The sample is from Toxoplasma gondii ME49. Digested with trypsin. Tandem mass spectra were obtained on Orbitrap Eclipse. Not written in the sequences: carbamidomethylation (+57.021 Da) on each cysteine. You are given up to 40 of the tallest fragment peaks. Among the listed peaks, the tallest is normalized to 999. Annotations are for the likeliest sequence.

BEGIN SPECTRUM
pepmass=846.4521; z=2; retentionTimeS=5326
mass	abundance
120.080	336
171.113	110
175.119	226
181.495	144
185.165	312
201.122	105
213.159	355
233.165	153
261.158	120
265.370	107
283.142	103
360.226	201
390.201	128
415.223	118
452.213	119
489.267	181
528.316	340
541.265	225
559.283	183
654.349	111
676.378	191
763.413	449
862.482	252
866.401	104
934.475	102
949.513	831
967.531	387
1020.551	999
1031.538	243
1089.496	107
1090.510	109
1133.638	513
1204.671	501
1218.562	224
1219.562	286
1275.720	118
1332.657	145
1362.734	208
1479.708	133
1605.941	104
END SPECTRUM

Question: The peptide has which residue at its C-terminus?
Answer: Residue: arginine (R).

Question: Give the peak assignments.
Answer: 175.119 y1 +R, 676.378 y6, 763.413 y7 +S, 862.482 y8 +V, 949.513 y9 +S, 1020.551 y10 +A, 1133.638 y11 +L, 1204.671 y12 +A, 1275.720 y13 +A, 1362.734 y14 +S, 559.283 b6, 541.265 b6-H2O, 654.349 b7-H2O, 171.113 internal-VA, 201.122 internal-TV, 120.080 Imm-F

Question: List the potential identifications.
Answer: ETVSAALASVSPFVASR (99%)

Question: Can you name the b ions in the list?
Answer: b6.

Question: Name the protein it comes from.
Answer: Transmembrane protein (TGME49_272390, S8G9X7), residues 889 to 905.

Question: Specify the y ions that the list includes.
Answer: y1, y6, y7, y8, y9, y10, y11, y12, y13 and y14.

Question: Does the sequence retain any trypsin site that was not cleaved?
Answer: There are none.